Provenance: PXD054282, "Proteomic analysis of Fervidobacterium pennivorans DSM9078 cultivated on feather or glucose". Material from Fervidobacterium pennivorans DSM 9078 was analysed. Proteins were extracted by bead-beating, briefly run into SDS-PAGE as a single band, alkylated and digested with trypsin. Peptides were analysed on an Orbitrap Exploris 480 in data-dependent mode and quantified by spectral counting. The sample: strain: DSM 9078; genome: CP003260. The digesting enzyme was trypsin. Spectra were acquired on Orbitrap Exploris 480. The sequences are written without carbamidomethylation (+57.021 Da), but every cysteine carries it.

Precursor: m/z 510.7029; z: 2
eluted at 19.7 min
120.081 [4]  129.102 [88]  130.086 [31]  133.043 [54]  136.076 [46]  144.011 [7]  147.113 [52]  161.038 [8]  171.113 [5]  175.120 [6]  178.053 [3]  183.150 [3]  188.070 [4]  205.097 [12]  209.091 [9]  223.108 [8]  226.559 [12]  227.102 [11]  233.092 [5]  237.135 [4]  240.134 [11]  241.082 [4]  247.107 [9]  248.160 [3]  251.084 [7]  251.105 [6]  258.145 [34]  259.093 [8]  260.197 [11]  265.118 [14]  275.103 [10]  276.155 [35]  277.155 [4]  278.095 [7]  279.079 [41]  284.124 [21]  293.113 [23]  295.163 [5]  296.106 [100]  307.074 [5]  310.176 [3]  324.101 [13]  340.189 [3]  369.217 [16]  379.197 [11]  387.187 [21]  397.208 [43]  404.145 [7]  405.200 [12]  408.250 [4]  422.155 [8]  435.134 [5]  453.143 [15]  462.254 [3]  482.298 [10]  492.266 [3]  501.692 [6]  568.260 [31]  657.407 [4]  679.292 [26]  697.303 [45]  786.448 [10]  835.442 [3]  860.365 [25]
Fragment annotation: y1 at 147.11; y2 at 276.16; y3 at 405.20; y4 at 568.26; y5 at 697.30; y6 at 860.37; b2 at 324.10; b3 at 453.14; y1-H2O at 129.10; y1-NH3 at 130.09; y2-H2O at 258.15; y3-H2O at 387.19; y5-H2O at 679.29; b3-H2O at 435.13; a1 at 133.04; a2 at 296.11; precursor-H2O^2 at 501.69; int(EE-H2O) at 241.08; int(EE) at 259.09; int(YE-CO) at 265.12; int(YE-H2O) at 275.10; int(YE) at 293.11; int(EYE-H2O) at 404.15; int(EYE) at 422.16; immonium Y at 136.08
Peptide candidates: {"CYEYEEK": "99%"}
Matched intensity: 67%; Cleavages seen: 6 of 6; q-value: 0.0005; Order taken from the database: none